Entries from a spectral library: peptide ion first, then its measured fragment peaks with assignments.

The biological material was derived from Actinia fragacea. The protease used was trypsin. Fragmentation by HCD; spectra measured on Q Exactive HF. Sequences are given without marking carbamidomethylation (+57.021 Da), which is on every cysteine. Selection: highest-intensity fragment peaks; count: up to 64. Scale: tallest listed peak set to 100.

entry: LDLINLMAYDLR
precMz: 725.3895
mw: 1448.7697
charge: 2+
moz: [995.492, 768.366, 288.201, 342.200, 229.117, 881.449, 637.327, 1108.576, 228.133, 199.180, 566.290, 175.118, 341.217, 201.122, 978.466, 456.243, 552.299, 1221.658, 314.206, 524.305, 569.325, 409.279, 1336.684, 411.221, 403.228, 427.289, 120.080, 183.112, 296.195, 110.608, 227.174, 200.139, 276.133, 439.215, 1119.539, 1006.458, 343.160, 682.408, 430.210, 455.282, 1091.544, 324.190, 359.173, 454.300, 210.414, 297.179, 271.175, 104.053, 481.224, 205.097, 410.263, 1347.663, 541.333, 386.202, 158.092, 379.232, 353.167, 1319.663, 136.075, 281.111, 481.173, 637.381, 594.257, 437.275]
int: [100, 60, 60, 46, 34, 31, 27, 26, 11, 10, 10, 10, 9, 8, 7, 7, 7, 7, 6, 6, 6, 5, 5, 5, 5, 5, 5, 4, 4, 4, 4, 4, 4, 3, 3, 3, 3, 3, 3, 3, 3, 3, 2, 2, 2, 2, 2, 2, 2, 2, 2, 2, 2, 2, 2, 2, 2, 1, 1, 1, 1, 1, 1, 1]
label: ["y8", "y6", "y2", "b3", "b2", "y7", "y5", "y9", "int IN", "int LI-CO", "y4", "y1", "int LIN", "a2", "y8-NH3", "int DLIN", "b5-NH3", "y10", "a3", null, "b5", null, "y11", null, "y3", "a4", null, null, null, null, "int LI", "int IN-CO", null, null, null, null, null, "b6", "int NLMA", "b4", "y9-NH3", "b3-H2O", "int NLM", "int LINL", null, null, "y2-NH3", "M immonium", null, null, null, null, "a5", "y3-NH3", "y1-NH3", null, null, "y11-NH3", "Y immonium", null, "int MAYD", null, null, "b4-H2O"]
Confidence: 99%

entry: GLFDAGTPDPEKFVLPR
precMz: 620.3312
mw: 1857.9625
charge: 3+
moz: [120.081, 143.118, 985.582, 599.335, 493.295, 1197.663, 973.530, 155.082, 171.113, 713.888, 263.103, 631.392, 771.397, 213.087, 244.094, 129.103, 133.061, 235.108, 210.431, 678.370, 227.103, 762.393, 504.318, 966.525, 759.483, 175.119, 272.172, 669.864, 230.114, 385.255, 159.077, 484.323, 345.141, 650.357, 136.076, 185.092, 102.056, 705.383, 268.166, 487.267, 187.072, 704.880, 747.434, 294.181, 651.386, 836.430, 276.064, 147.113, 669.363, 1100.606, 355.197, 101.071, 550.805, 215.139, 326.155, 130.050, 327.130, 649.857, 750.453, 844.930, 201.124, 228.135, 240.172, 185.129]
int: [100, 49, 41, 40, 29, 24, 22, 22, 22, 18, 18, 15, 13, 12, 11, 10, 10, 10, 10, 10, 9, 9, 8, 8, 8, 8, 7, 7, 7, 7, 6, 6, 6, 6, 6, 6, 6, 6, 6, 6, 6, 6, 5, 5, 5, 5, 5, 5, 5, 5, 4, 4, 4, 4, 4, 4, 4, 4, 4, 4, 4, 4, 4, 4]
label: ["F immonium", "a2", "y8", "y10++", "y8++", "y10", null, null, "b2", "y13++", "int FD", "y5", "y14++", "int PD", "int DAG", null, null, "int FD-CO", null, "y12++", "int PE", "y14-H2O++", null, null, "y6", "y1", "y2", "y12-H2O++ M+1", "int AGT", "y3", "int GT", "y4", "int DAGT", null, null, "int PD-CO", "E immonium", "y13-H2O++ M+1", null, null, "int DA", "y13-H2O++", null, null, null, "y15-NH3++", null, null, "y12-H2O++", "y9", "int PEK", null, "y9++", null, null, null, null, "y11++", null, "y15++", null, null, null, null]
Confidence: 99%

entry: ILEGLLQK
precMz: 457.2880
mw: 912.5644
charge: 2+
moz: [199.180, 687.401, 120.080, 215.138, 800.481, 243.133, 799.357, 227.174, 558.358, 129.102, 244.164, 229.154, 147.112, 300.154, 258.144, 275.170, 686.404, 110.071, 388.253, 132.101, 669.389, 684.335, 229.117, 294.180, 130.086, 413.236, 257.160, 201.123, 185.164, 173.128, 326.168, 175.118, 183.148, 242.149, 489.299, 197.127, 537.262, 136.075, 702.410, 235.107, 116.070, 603.344, 169.133, 101.071, 231.112, 664.338, 211.143, 104.053, 405.210, 506.185, 581.303, 486.205, 169.096, 585.274, 102.055, 511.231, 385.243, 210.333, 263.102, 319.196, 395.154, 228.133, 318.676, 187.143]
int: [100, 66, 47, 35, 35, 34, 31, 30, 27, 25, 23, 21, 20, 19, 17, 16, 16, 16, 15, 15, 14, 14, 13, 11, 11, 10, 10, 10, 9, 9, 9, 9, 8, 8, 8, 7, 7, 7, 7, 7, 7, 7, 7, 6, 6, 6, 6, 6, 6, 6, 6, 6, 6, 5, 5, 5, 5, 5, 5, 5, 5, 5, 5, 5]
label: ["a2", "y6", null, null, "y7", null, null, "b2", "y5", "y1-H2O", null, null, "y1", "int LEG", "y2-NH3", "y2", null, null, "y3", null, "y6-H2O", null, null, null, "y1-NH3", "b4", "y2-H2O", null, null, null, null, null, null, null, null, null, null, null, null, null, null, null, null, "Q immonium", null, null, null, null, null, null, null, null, null, null, "E immonium", null, "a4", null, null, null, null, null, null, null]
Confidence: 99%

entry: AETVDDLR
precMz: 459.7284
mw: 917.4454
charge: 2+
moz: [288.201, 718.368, 173.091, 201.086, 518.254, 102.055, 617.321, 104.053, 173.128, 129.102, 175.118, 197.127, 155.081, 147.112, 215.138, 403.228, 488.280, 201.122, 246.089, 120.081, 446.689, 260.196, 375.198, 672.398, 317.126, 284.122, 503.229, 130.086, 136.075, 302.133, 246.180, 110.071, 829.400, 281.139, 201.070, 266.148, 183.112, 330.693, 567.751, 261.155, 558.746, 601.362, 158.092, 278.152, 213.086, 355.194, 385.189, 225.122, 210.969, 155.117, 547.252, 466.274, 786.440, 243.133, 274.186, 101.071, 229.063, 274.121, 244.128, 299.170, 674.341, 141.065, 186.087, 223.626]
int: [100, 95, 82, 54, 53, 42, 34, 34, 32, 30, 29, 25, 24, 24, 23, 22, 21, 20, 15, 13, 11, 11, 10, 10, 10, 10, 10, 9, 9, 8, 8, 8, 8, 8, 8, 8, 8, 8, 8, 8, 7, 7, 7, 6, 6, 6, 6, 6, 6, 6, 6, 6, 5, 5, 5, 5, 5, 5, 5, 5, 4, 4, 4, 4]
label: ["y2", "y6", "a2", "b2", "y4", "E immonium", "y5", null, "int TV-CO", null, "y1", null, null, null, null, "y3", null, "int TV", null, null, null, null, null, null, null, "b3-H2O", null, null, null, "b3", null, null, "y7-H2O", null, null, null, "int TV-H2O", null, null, null, null, null, "y1-NH3", null, null, null, null, null, null, null, null, null, null, null, null, null, null, null, null, null, null, null, null, null]
Confidence: 99%

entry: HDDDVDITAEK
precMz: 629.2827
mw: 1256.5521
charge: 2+
moz: [110.072, 129.103, 697.242, 253.093, 147.113, 1120.498, 258.145, 272.172, 347.193, 130.087, 810.326, 448.241, 276.155, 447.185, 102.056, 1005.470, 582.216, 136.076, 483.148, 893.363, 561.324, 240.135, 716.370, 982.408, 210.462, 175.119, 181.109, 173.092, 1111.454, 782.336, 138.066, 911.374, 560.182, 620.272, 456.191, 445.157, 679.229, 203.103, 368.120, 775.417, 964.399, 734.409, 619.805, 185.092, 133.043, 733.406, 489.241, 482.703, 554.220, 676.349, 213.088, 225.098, 231.098, 120.081, 201.087, 244.166, 897.475, 201.124, 941.444, 226.155, 350.109, 312.156, 140.071, 265.118]
int: [100, 49, 38, 36, 36, 24, 24, 22, 19, 19, 19, 18, 18, 15, 15, 15, 14, 14, 13, 13, 13, 10, 9, 8, 8, 8, 7, 7, 7, 6, 6, 6, 6, 6, 6, 6, 5, 5, 5, 5, 5, 5, 5, 5, 4, 4, 4, 4, 4, 4, 4, 4, 4, 4, 4, 4, 4, 3, 3, 3, 3, 3, 3, 3]
label: ["H immonium", "y1-H2O", "b6", "b2", "y1", "y10", "y2-H2O", null, "y3", "y1-NH3", "b7", "y4", "y2", "b8-H2O++", "E immonium", "y9", "b5", null, "b4", "b8-H2O", "y5", null, null, "b9", null, null, null, "int TA", "b10", "a7", null, "b8", null, "precursor-H2O++", "b8++", "int DDDV", "b6-H2O", null, "b3", "y7", "b9-H2O", null, null, null, null, null, null, "b9-H2O++", "a5", "y6", null, "a2", null, null, "int AE", null, null, null, null, null, "b3-H2O", null, null, null]
Confidence: 99%

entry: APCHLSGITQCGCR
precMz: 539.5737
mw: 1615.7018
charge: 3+
moz: [552.199, 634.313, 781.304, 680.256, 392.169, 129.102, 723.320, 175.118, 663.230, 110.071, 519.287, 404.709, 133.043, 101.071, 393.222, 345.102, 836.404, 733.380, 280.140, 209.102, 173.055, 147.112, 230.113, 591.264, 848.406, 644.796, 579.267, 369.191, 448.248, 145.060, 652.282, 143.117, 331.232, 466.184, 201.122, 230.076, 119.081, 705.306, 331.627, 210.226, 808.410, 695.323, 136.075, 141.102, 169.096, 535.172, 102.055, 905.429, 855.470, 130.086, 352.115, 129.066, 395.147, 120.081, 543.284, 298.095, 424.706, 508.232, 215.138, 765.366, 293.112, 187.107, 133.060, 327.093]
int: [100, 66, 58, 50, 49, 48, 39, 39, 37, 35, 34, 27, 25, 24, 24, 22, 22, 21, 20, 18, 18, 17, 17, 17, 16, 15, 15, 15, 15, 14, 14, 14, 14, 13, 13, 13, 13, 13, 12, 12, 12, 12, 12, 12, 11, 11, 10, 10, 10, 10, 10, 10, 9, 9, 9, 9, 9, 9, 9, 9, 9, 9, 8, 8]
label: ["y4", null, "y6", "y5", "y3", null, "b7", "y1", "y5-NH3", "H immonium", null, null, "C(cam) immonium", "Q immonium", null, null, "b8", null, null, null, null, null, "int TQ", null, null, "y11++", "b5", null, null, "int SG", "int PCHLSG", null, null, "b4", "int LS", null, null, "b7-H2O", null, null, "a8", "a7", null, "a2", "b2", "y4-NH3", null, null, null, null, null, null, "int PCH", null, null, "int CH", null, "int PCHL", "int IT", null, null, null, null, null]
Confidence: 99%